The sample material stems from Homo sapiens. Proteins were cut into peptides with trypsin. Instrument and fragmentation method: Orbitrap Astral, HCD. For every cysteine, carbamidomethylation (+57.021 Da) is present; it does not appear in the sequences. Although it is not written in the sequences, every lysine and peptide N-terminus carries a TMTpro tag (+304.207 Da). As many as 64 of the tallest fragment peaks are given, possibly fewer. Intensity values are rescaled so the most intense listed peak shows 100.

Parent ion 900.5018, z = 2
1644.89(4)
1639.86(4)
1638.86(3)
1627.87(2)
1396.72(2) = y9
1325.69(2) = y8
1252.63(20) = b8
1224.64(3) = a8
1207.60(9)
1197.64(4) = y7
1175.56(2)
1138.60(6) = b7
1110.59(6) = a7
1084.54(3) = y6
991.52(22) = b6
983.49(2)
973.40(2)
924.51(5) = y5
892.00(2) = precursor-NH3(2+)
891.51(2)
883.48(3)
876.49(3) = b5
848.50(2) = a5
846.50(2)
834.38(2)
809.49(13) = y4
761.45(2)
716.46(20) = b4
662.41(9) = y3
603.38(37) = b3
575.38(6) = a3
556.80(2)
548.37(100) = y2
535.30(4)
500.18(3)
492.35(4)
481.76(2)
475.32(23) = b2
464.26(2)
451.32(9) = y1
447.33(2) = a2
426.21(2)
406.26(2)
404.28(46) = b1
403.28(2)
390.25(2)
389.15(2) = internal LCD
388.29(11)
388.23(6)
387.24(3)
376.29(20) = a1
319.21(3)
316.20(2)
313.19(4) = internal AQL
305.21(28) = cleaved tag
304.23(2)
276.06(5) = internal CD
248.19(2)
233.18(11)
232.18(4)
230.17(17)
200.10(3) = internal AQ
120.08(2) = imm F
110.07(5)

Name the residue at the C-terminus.
K (lysine).

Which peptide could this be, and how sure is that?
VAQLCDFNPK
How sure: 99%
Other contenders: -